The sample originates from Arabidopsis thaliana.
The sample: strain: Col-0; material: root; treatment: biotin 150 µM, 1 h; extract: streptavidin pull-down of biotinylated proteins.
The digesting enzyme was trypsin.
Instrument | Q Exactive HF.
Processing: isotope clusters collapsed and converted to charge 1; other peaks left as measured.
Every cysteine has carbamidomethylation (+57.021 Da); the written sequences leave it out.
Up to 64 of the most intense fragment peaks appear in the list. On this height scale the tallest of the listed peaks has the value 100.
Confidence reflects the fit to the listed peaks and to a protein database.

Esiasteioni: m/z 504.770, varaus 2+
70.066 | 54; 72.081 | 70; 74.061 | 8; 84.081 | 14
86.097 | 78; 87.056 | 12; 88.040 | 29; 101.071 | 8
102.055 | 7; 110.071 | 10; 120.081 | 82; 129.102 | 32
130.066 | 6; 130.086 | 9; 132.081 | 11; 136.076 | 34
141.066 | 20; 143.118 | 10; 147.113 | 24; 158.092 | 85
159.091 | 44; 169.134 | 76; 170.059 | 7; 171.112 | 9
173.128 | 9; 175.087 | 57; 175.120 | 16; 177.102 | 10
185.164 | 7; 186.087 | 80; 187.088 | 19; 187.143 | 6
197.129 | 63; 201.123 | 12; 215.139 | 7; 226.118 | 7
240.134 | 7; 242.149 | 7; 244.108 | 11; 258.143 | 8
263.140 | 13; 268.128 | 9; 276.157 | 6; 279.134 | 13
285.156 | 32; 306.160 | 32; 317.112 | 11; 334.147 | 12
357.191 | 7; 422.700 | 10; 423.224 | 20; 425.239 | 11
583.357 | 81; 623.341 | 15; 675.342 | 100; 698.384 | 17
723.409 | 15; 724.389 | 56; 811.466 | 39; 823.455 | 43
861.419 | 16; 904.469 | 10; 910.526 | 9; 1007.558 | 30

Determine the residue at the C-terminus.
That is lysine (K).

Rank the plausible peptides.
NAVTSLFEK
Match probability: 99%

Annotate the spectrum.
72.081,immonium V
74.061,immonium T
84.081,immonium K-NH3
86.097,immonium L/I
87.056,a1+
102.055,immonium E
120.081,immonium F
129.102,y1-H2O+
130.086,y1-NH3+
147.113,y1+
158.092,a2+
186.087,b2+
258.143,y2-H2O+
268.128,b3-NH3+
276.157,y2+
285.156,b3+
423.224,y3+
623.341,y5+
724.389,y6+
823.455,y7+